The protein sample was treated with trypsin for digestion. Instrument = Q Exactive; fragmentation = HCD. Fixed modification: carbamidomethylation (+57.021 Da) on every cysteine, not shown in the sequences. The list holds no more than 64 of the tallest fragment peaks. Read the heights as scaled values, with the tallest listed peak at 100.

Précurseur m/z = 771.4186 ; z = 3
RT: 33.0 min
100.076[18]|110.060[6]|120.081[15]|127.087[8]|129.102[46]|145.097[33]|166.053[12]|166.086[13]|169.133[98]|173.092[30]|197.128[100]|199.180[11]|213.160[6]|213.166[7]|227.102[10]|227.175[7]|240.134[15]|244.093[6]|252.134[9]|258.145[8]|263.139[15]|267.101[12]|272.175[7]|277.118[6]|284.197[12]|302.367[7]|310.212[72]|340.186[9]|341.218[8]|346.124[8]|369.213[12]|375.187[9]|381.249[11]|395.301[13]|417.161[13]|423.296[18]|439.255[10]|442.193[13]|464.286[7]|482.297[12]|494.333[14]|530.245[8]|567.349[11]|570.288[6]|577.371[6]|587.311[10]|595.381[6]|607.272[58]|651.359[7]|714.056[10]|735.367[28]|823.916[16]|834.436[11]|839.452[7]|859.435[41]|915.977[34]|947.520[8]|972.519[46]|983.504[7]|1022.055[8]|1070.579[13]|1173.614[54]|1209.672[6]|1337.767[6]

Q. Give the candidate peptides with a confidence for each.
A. ATPVLIASEEKPEIVKPTNEF - 0.99

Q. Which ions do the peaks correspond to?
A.
120.081  imm(F)
145.097  a2
166.086  y1
169.133  int. PV-28
173.092  b2
197.128  int. PV
199.180  int. LI-28
213.160  int. VL
227.102  int. PE
227.175  int. LI
240.134  int. EK-18
244.093  int. NE
252.134  b3-18
258.145  int. EK
277.118  y2-18
310.212  int. PVL
340.186  int. PEI
341.218  a4
346.124  int. SEE
369.213  b4
417.161  int. ASEE
423.296  int. PVLI
439.255  int. PEIV
442.193  int. PTNE
464.286  b5-18
482.297  b5
494.333  int. PVLIA
567.349  int. PEIVK
577.371  b6-18
587.311  y10^2
595.381  b6
607.272  y5
651.359  y11^2
714.056  y19^3
735.367  y6
823.916  y14^2
834.436  y7
859.435  y15^2
915.977  y16^2
947.520  y8
972.519  y17^2
1022.055  y18^2
1070.579  y19^2
1173.614  y10